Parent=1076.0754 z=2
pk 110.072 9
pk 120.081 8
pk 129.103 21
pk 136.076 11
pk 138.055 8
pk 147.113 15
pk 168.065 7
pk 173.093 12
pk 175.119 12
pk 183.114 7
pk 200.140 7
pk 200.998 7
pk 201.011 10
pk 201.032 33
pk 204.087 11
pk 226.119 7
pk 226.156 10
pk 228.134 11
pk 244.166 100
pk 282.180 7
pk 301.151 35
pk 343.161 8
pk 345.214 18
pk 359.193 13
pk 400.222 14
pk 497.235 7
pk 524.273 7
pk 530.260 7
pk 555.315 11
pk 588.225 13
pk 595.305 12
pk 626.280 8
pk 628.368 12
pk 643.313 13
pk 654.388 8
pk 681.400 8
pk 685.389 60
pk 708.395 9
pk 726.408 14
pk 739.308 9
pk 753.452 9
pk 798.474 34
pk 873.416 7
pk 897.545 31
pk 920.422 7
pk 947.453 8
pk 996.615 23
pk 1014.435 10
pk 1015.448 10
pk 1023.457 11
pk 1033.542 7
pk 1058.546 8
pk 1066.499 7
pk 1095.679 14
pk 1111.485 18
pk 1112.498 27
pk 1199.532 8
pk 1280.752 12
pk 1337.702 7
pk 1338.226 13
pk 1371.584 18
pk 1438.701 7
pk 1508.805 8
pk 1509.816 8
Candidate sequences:
1. TAQVNENNGQVVVIGGIVDPK | very strong, 99%
Elemental formula: C92H155N27O32; Theoretical neutral mass: 2150.1331 Da; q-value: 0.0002; From protein: Moesin/ezrin/radixin homolog 1 (GEV33_008956, A0A8J6LA58); Taxon: Tenebrio molitor; Observed mass: 2150.136 Da
Matched peaks:
pk 110.072 9 none
pk 120.081 8 none
pk 129.103 21 y1-H2O
pk 136.076 11 none
pk 138.055 8 none
pk 147.113 15 y1
pk 168.065 7 none
pk 173.093 12 b2
pk 175.119 12 none
pk 183.114 7 none
pk 200.140 7 int(QV-CO)
pk 200.998 7 none
pk 201.011 10 none
pk 201.032 33 none
pk 204.087 11 none
pk 226.119 7 none
pk 226.156 10 y2-H2O
pk 228.134 11 int(QV)
pk 244.166 100 y2
pk 282.180 7 none
pk 301.151 35 b3
pk 343.161 8 int(VNE)
pk 345.214 18 none
pk 359.193 13 y3
pk 400.222 14 b4
pk 497.235 7 b5-NH3
pk 524.273 7 none
pk 530.260 7 none
pk 555.315 11 none
pk 588.225 13 none
pk 595.305 12 none
pk 626.280 8 b6-NH3
pk 628.368 12 y6
pk 643.313 13 b6
pk 654.388 8 none
pk 681.400 8 none
pk 685.389 60 y7
pk 708.395 9 none
pk 726.408 14 none
pk 739.308 9 none
pk 753.452 9 none
pk 798.474 34 y8
pk 873.416 7 none
pk 897.545 31 y9
pk 920.422 7 none
pk 947.453 8 none
pk 996.615 23 y10
pk 1014.435 10 none
pk 1015.448 10 none
pk 1023.457 11 none
pk 1033.542 7 none
pk 1058.546 8 none
pk 1066.499 7 none
pk 1095.679 14 y11
pk 1111.485 18 none
pk 1112.498 27 none
pk 1199.532 8 none
pk 1280.752 12 y13
pk 1337.702 7 none
pk 1338.226 13 none
pk 1371.584 18 none
pk 1438.701 7 none
pk 1508.805 8 none
pk 1509.816 8 none

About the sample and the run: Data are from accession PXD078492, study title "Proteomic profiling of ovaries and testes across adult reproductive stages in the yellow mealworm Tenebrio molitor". The sample was prepared from Tenebrio molitor. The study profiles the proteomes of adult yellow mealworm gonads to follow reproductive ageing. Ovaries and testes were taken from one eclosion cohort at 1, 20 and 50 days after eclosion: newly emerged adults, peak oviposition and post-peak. Protease for the digest: trypsin. Data were collected with HCD fragmentation on Q Exactive HF.